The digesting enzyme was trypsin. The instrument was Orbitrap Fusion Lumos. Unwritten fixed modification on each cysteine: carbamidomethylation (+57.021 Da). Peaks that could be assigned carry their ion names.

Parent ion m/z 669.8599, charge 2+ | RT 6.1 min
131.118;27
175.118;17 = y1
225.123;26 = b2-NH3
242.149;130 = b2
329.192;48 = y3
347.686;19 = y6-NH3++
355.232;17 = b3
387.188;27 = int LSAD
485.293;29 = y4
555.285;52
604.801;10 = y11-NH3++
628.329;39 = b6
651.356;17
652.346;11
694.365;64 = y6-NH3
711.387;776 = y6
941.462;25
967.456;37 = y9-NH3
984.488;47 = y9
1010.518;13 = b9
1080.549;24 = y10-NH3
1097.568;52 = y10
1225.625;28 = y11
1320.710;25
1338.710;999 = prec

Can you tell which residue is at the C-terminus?
Arginine, symbol R.

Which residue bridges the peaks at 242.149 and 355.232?
Taking the difference yields 113.083, in agreement with leucine or isoleucine (L/I), residue mass 113.084.

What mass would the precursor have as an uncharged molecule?
1337.705 Da, calculated as (m/z − 1.00728) × 2.

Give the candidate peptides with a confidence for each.
LQLSADPERPGR [99%]

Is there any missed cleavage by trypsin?
None present.